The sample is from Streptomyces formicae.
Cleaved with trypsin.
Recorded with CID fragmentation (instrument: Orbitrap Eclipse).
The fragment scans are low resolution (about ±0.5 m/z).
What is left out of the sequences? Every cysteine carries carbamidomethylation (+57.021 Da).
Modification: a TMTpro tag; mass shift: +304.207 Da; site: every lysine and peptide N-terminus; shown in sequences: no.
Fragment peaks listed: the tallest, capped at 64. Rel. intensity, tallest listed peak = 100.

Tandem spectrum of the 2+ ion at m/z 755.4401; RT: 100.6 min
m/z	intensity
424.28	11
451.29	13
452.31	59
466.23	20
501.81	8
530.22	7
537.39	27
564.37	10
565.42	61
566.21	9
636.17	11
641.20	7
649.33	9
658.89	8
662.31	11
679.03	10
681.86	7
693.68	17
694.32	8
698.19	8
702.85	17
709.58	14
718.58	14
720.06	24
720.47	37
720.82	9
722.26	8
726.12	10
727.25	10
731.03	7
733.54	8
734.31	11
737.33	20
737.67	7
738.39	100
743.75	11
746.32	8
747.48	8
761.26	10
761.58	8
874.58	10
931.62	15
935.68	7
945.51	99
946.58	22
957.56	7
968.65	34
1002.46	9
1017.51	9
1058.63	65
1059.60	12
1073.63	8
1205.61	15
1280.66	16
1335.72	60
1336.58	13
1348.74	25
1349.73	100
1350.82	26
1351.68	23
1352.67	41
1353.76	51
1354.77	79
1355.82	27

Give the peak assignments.
y9 945.51, y10 1058.63, b1 452.31, b2 565.42, b3 662.31, b4 761.58, b5 874.58, b6 931.62, b8 1073.63, b10 1335.72, a1 424.28, a2 537.39, a4 733.54, prec-H2O++ 746.32, y9 isotope 946.58, y10 isotope 1059.60, b10 isotope 1336.58

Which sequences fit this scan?
FLPVLGAAFDR
Certainty: high
Also possible: n/a